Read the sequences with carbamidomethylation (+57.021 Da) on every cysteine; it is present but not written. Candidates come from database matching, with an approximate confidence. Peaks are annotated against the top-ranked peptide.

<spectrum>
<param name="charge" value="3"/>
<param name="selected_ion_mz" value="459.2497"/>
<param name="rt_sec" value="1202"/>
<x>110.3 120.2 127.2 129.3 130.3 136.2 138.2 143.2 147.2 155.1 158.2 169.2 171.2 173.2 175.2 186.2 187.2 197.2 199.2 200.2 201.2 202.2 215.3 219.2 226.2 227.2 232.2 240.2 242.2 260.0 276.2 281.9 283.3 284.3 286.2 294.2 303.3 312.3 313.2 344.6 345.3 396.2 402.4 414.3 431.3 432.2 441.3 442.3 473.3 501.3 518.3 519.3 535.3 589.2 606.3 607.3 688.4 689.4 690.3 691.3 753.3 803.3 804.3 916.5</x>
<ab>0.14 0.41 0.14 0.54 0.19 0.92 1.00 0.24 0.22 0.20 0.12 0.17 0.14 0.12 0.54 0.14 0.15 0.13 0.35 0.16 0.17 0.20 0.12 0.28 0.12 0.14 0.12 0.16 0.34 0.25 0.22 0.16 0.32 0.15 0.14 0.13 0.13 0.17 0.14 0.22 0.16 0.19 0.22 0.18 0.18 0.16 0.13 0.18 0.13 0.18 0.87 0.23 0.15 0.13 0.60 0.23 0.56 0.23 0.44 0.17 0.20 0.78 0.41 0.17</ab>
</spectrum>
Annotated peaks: 175.2 (y1), 219.2 (b2), 286.2 (y2-NH3), 303.3 (y2), 402.4 (y7++), 414.3 (y3-NH3), 431.3 (y3), 442.3 (b5-H2O), 473.3 (b10++), 501.3 (y4-NH3), 518.3 (y4), 519.3 (y4 13C), 688.4 (y6 or b7), 803.3 (y7), 804.3 (y7 13C), 916.5 (y8)
Rank 1: AM(ox)AGLIDGISQKR (prob. 0.99)
Elemental formula: C57H102N18O19S
Error: -1.2 ppm
Organism: Escherichia coli
Order not shown by the fragments: A1-M2, A3-L5, D7-I9

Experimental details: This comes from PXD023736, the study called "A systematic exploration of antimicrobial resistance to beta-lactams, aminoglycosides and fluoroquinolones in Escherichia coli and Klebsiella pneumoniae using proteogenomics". The material is from Escherichia coli. The sample: material: cell pellet; medium: Mueller-Hinton II broth; time: overnight culture. The protease here was trypsin. Mass spectrometer: Orbitrap Fusion Lumos. Fragmentation method: HCD. Expect fragment mass errors of up to 0.5 m/z.